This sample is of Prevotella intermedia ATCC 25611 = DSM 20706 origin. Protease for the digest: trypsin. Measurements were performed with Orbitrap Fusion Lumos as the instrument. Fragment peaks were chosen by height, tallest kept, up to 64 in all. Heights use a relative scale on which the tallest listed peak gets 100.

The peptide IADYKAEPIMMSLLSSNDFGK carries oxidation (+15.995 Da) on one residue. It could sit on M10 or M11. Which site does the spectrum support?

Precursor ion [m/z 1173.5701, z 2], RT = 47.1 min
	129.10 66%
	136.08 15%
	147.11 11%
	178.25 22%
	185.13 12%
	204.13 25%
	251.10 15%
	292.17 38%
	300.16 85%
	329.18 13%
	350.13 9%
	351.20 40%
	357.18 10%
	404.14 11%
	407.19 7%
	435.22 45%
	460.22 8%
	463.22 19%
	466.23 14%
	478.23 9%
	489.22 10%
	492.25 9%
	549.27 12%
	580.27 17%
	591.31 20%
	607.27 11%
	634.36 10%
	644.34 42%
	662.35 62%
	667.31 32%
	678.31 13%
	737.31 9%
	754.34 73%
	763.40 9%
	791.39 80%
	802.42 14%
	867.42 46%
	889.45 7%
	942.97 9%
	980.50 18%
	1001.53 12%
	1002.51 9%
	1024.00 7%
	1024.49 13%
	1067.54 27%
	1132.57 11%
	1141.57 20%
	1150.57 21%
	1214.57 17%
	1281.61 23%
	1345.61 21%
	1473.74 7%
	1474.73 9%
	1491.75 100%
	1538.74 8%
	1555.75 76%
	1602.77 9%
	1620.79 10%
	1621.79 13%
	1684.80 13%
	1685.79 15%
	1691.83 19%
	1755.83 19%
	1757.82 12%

Ion evidence (b10 at 1132.57 and y11 at 1214.57) fits M11, not M10. With the modification at M11, the peptide reads IADYKAEPIMM[+15.9949]SLLSSNDFGK.

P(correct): 99%
Annotation:
y14-CH4SO: 1491.75
b3: 300.16
b7: 791.39
y14: 1555.75
y7: 754.34
y1-H2O: 129.10
b6: 662.35
y8: 867.42
a4: 435.22
b6-H2O: 644.34
y3: 351.20
int(YK): 292.17
y6: 667.31
y10: 1067.54
y2: 204.13
y12-CH4SO: 1281.61
y12: 1345.61
y11-CH4SO: 1150.57
b5: 591.31
p-CH4SO++: 1141.57
y16-CH4SO: 1691.83
b4: 463.22
y16: 1755.83
y9: 980.50
y5: 580.27
y11: 1214.57
imm Y: 136.08
y15 13C: 1685.79
y4: 466.23
int(KAE): 329.18
y15: 1684.80
y15-CH4SO 13C: 1621.79
b9: 1001.53
b2: 185.13
b10: 1132.57
int(SSND): 404.14
y1: 147.11
a6: 634.36
int(PIMM[+15.9949]): 489.22
y15-CH4SO: 1620.79
int(ADYK): 478.23
int(ADY): 350.13
a7: 763.40
int(YKAE): 492.25
y7-NH3: 737.31
y14-NH3: 1538.74
y18++: 1024.00
int(DYK): 407.19